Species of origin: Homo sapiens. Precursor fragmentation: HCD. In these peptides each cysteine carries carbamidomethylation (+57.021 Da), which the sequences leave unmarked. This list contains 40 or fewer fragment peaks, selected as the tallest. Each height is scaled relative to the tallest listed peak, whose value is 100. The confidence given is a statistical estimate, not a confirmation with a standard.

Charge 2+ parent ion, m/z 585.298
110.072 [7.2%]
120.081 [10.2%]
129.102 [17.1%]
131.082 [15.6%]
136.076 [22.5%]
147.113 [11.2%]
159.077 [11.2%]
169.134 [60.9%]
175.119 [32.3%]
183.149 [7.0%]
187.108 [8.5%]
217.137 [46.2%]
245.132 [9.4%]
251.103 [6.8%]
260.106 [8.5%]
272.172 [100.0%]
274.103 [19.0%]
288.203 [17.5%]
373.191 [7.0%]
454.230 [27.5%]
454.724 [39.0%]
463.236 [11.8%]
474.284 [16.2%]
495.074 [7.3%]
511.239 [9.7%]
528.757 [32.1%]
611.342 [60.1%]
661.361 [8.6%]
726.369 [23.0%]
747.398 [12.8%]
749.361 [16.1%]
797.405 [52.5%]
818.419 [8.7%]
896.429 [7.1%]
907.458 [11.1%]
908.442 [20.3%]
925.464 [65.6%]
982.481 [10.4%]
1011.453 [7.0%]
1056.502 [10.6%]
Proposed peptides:
  LMQADHWLR | 99%
Molecular formula: C52H80N16O13S
Matched intensity: 57%
Order taken from the database: none
Assignments:
- 175.12: y1
- 288.20: y2
- 474.28: y3
- 611.34: y4
- 726.37: y5
- 797.41: y6
- 925.46: y7
- 463.24: y7^2+
- 1056.50: y8
- 528.76: y8^2+
- 245.13: b2
- 373.19: b3
- 907.46: y7-H2O
- 908.44: y7-NH3
- 454.23: y7-H2O^2+
- 454.72: y7-NH3^2+
- 217.14: a2
- 260.11: int. MQ
- 110.07: imm(H)